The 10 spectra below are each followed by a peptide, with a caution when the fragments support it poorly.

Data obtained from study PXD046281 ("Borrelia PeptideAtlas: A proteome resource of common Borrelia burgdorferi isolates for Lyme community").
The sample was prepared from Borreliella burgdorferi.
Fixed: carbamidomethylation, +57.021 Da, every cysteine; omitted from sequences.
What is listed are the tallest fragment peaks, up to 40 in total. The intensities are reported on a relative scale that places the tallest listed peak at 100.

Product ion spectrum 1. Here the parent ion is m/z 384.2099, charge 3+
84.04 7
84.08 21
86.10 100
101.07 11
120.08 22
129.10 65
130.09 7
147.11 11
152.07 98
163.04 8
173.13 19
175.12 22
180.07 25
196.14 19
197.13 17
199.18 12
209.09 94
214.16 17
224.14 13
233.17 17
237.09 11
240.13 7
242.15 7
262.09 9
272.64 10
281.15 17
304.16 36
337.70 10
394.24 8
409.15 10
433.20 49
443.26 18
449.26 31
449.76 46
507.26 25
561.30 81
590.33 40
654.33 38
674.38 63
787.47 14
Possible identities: unidentified

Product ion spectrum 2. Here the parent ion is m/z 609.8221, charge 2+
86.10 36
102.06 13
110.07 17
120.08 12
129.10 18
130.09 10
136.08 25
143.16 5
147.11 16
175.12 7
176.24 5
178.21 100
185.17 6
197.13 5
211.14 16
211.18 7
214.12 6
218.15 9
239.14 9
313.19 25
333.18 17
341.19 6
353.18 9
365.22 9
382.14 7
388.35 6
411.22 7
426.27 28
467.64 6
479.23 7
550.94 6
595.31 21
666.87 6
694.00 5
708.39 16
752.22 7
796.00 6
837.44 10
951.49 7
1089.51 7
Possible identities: not identified

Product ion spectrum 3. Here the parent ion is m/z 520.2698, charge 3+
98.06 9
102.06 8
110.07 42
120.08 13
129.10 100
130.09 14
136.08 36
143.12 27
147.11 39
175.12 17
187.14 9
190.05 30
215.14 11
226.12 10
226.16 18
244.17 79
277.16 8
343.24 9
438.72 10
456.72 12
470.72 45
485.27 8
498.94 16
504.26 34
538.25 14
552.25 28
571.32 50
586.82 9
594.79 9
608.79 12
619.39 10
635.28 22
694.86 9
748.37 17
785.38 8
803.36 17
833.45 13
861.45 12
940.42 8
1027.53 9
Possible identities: {"(ac)-M(ox)NKLEEHYIVPK": "near certain"}
Marked peaks: 102.06 -> imm(E) | 110.07 -> imm(H) | 129.10 -> y1-H2O | 130.09 -> y1-NH3 | 136.08 -> imm(Y) | 147.11 -> y1 | 190.05 -> b1 | 226.16 -> y2-H2O | 244.17 -> y2 | 277.16 -> YI internal | 343.24 -> y3 | 470.72 -> b7 2+ | 485.27 -> NKLE internal | 498.94 -> precursor-CH4SO 3+ | 552.25 -> b8 2+ | 608.79 -> b9 2+ | 619.39 -> y5 | 803.36 -> b6 | 940.42 -> b7

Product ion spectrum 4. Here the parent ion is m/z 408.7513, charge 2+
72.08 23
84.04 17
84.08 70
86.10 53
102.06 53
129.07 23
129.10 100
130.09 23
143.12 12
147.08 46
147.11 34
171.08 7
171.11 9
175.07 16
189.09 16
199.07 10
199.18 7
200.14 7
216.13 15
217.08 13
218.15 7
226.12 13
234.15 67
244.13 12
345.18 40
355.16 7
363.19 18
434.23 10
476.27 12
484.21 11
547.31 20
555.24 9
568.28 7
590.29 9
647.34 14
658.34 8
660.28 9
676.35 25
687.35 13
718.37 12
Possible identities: {"(ac)-LIALESK isolated at M+1": "near certain"}
Marked peaks: 84.04 -> imm(E-H2O) | 84.08 -> imm(K-NH3) | 86.10 -> imm(L/I) | 102.06 -> imm(E) | 129.10 -> y1-H2O | 130.09 -> y1-NH3 | 147.11 -> y1 | 216.13 -> y2-H2O | 234.15 -> y2 | 345.18 -> y3-H2O | 363.19 -> y3 | 476.27 -> y4 | 547.31 -> y5

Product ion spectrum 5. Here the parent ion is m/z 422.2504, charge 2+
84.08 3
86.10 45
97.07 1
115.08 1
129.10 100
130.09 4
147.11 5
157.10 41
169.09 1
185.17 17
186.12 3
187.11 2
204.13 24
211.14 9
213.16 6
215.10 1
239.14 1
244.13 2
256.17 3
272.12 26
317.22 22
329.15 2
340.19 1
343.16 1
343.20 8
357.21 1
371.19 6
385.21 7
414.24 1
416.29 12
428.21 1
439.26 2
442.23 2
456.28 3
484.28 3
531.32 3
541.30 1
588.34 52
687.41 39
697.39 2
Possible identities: {"(ac)-IVGDVLGK isolated at M+1": "very likely"}
Marked peaks: 84.08 -> imm(K-NH3) | 86.10 -> imm(L/I) | 129.10 -> y1-H2O | 130.09 -> y1-NH3 | 147.11 -> y1 | 157.10 -> VG internal | 185.17 -> VL-CO internal | 186.12 -> y2-H2O | 187.11 -> y2-NH3 | 204.13 -> y2 | 213.16 -> VL internal | 215.10 -> DV internal | 272.12 -> VGD internal | 317.22 -> y3 | 371.19 -> VGDV internal | 385.21 -> GDVL internal | 416.29 -> y4 | 531.32 -> y5 | 588.34 -> y6 | 687.41 -> y7

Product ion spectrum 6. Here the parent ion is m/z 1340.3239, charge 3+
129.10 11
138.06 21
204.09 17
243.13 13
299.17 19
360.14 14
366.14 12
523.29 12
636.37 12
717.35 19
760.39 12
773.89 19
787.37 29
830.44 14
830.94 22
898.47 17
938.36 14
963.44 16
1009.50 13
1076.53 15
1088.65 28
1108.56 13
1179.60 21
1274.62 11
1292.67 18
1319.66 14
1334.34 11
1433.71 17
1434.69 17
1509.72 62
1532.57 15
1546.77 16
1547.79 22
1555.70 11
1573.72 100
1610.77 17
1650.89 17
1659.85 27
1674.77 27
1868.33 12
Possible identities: unassigned

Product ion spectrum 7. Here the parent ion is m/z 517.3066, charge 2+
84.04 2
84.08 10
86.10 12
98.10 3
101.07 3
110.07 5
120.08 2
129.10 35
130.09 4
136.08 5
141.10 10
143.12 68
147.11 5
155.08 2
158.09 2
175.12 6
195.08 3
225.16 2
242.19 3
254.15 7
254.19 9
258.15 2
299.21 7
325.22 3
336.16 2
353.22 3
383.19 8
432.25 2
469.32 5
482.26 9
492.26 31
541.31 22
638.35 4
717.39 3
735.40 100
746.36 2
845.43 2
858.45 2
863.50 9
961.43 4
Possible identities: unassigned

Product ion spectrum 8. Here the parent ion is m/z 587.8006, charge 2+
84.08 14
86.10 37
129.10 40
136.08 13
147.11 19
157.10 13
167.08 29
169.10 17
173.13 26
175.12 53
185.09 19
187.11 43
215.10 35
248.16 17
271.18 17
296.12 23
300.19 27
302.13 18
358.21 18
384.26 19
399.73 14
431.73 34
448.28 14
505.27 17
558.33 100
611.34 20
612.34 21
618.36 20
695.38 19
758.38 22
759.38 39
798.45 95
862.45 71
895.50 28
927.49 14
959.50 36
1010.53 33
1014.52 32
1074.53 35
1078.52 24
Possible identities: {"VDSLM(ox)YSLTK isolated at M+2": "near certain"}
Marked peaks: 84.08 -> imm(K-NH3) | 86.10 -> imm(L/I) | 129.10 -> y1-H2O | 136.08 -> imm(Y) | 147.11 -> y1 | 187.11 -> a2 | 215.10 -> b2 | 248.16 -> y2 | 302.13 -> b3 | 448.28 -> y4 | 611.34 -> y5 | 612.34 -> y5 isotope | 758.38 -> y6 | 759.38 -> y6 isotope

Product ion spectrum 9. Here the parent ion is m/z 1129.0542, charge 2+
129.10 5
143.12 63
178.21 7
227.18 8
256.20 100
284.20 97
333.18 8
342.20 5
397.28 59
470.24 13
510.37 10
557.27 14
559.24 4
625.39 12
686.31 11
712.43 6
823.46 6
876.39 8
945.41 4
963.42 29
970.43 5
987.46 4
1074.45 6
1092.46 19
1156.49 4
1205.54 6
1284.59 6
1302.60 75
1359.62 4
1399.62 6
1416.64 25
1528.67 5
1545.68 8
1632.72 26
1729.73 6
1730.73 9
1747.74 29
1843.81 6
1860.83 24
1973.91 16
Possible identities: not identified

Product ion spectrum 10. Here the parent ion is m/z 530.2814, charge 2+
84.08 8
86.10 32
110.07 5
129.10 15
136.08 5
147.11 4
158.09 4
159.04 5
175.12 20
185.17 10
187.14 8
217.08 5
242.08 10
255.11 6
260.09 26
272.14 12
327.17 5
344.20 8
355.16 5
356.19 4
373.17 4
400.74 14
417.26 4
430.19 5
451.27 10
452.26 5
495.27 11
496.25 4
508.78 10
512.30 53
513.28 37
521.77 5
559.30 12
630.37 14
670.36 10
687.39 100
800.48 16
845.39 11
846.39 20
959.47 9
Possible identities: {"(ac)-DTLGVNNRK isolated at M+1": "very likely"}
Marked peaks: 84.08 -> imm(K-NH3) | 86.10 -> imm(L/I) | 129.10 -> y1-H2O | 147.11 -> y1 | 344.20 -> y6 2+ | 400.74 -> y7 2+ | 417.26 -> y3 | 451.27 -> y8 2+ | 630.37 -> y5 | 670.36 -> y6-NH3 | 687.39 -> y6 | 800.48 -> y7